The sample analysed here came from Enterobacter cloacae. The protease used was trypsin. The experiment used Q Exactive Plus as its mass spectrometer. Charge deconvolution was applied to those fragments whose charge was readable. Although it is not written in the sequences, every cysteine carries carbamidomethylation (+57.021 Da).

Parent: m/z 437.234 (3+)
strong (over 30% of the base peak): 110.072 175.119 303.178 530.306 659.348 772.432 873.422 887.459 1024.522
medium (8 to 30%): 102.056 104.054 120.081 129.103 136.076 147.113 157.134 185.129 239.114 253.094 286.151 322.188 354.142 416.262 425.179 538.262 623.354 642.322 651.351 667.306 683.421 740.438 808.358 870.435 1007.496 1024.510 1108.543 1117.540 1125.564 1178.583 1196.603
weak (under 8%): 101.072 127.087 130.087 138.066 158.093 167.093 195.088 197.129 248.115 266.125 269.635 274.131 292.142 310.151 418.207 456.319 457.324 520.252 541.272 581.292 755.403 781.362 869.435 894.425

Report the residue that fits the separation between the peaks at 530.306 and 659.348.
The spacing comes out at 129.042. That corresponds to glutamate (E), residue mass 129.043.

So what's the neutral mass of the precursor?
The value is 1308.680 Da, the product of (m/z − 1.00728) and 3.

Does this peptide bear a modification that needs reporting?
None.

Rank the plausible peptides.
#1 IATHDLENLQR 0.99

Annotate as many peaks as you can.
175.119 = y1 | 303.178 = y2 | 416.262 = y3 | 530.306 = y4 | 659.348 = y5 | 772.432 = y6 | 887.459 = y7 | 1024.522 = y8 | 1125.564 = y9 | 1196.603 = y10 | 185.129 = b2 | 538.262 = b5 | 269.635 = b5^2+ | 651.351 = b6 | 894.425 = b8 | 158.093 = y1-17 | 286.151 = y2-17 | 642.322 = y5-17 | 755.403 = y6-17 | 870.435 = y7-17 | 1108.543 = y9-17 | 1178.583 = y10-18 | 520.252 = b5-18 | 157.134 = a2 | 623.354 = a6 | 239.114 = int TH | 253.094 = int HD | 292.142 = int ATH-18 | 310.151 = int ATH | 354.142 = int THD | 425.179 = int ATHD | 101.072 = imm(Q) | 102.056 = imm(E) | 110.072 = imm(H)